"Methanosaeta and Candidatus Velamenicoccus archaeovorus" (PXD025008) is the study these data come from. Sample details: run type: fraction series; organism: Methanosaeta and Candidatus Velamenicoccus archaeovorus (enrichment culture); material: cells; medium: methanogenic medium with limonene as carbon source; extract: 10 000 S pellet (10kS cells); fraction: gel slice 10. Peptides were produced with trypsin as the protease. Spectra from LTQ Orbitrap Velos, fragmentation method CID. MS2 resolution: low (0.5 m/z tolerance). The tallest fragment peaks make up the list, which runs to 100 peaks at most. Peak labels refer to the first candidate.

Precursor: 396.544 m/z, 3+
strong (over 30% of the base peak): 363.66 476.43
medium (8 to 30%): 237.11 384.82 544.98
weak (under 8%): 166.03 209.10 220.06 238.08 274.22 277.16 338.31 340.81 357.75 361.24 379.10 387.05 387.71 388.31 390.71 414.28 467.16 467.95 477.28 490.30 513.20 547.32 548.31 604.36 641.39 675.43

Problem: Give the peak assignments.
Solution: y3 361.24 | y4 490.30 | y5 547.32 | y6 675.43 | y6^2 338.31 | y8^2 476.43 | y9^2 544.98 | y9^3 363.66 | b2 237.11 | b5 641.39 | a2 209.10 | y5+i 548.31

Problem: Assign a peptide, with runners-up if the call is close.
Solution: VHFEKGESVR (prob. 99%)

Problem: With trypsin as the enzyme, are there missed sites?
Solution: Yes, 1; the enzyme did not cut after K5.

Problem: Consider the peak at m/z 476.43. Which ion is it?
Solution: The peak at m/z 476.43 is the ion y8^2, which here means the last 8 residues (FEKGESVR), charge 2+.